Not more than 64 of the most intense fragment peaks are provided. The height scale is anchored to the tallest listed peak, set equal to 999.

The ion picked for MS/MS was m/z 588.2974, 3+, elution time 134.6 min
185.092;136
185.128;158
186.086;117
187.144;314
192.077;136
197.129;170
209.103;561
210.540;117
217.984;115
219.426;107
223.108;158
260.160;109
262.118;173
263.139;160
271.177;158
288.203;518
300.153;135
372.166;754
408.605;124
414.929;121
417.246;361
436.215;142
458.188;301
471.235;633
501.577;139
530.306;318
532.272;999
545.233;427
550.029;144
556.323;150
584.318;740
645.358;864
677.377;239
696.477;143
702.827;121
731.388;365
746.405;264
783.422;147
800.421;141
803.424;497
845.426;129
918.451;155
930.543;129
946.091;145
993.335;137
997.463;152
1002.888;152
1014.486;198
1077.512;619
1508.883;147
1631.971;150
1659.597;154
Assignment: AHYVIFNDGTLDELR
Estimated confidence: near certain, 99%
Elemental formula: C79H119N21O25; Intensity explained: 56%; Backbone bonds with an ion: 12 of 14; Protein match: Dephospho-CoA kinase (coaE, Q8KD46); Location: 179-193; Organism: Chlorobaculum tepidum
Fragment assignments:
532.272 → y4
645.358 → y5
372.166 → b3
584.318 → b5
471.235 → b4
209.103 → b2
288.203 → y2
803.424 → y7
731.388 → b6
417.246 → y3
746.405 → y6
1014.486 → y9-H2O
262.118 → int FN
263.139 → int YV
271.177 → y2-NH3
918.451 → y8
556.323 → a5
845.426 → b7

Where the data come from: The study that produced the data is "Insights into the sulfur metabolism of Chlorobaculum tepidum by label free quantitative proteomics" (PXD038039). The sample material stems from Chlorobaculum tepidum TLS. The sample: material: whole cell lysate; time: 40 hours post incubation. Proteolysis was carried out with trypsin. Acquired with HCD fragmentation.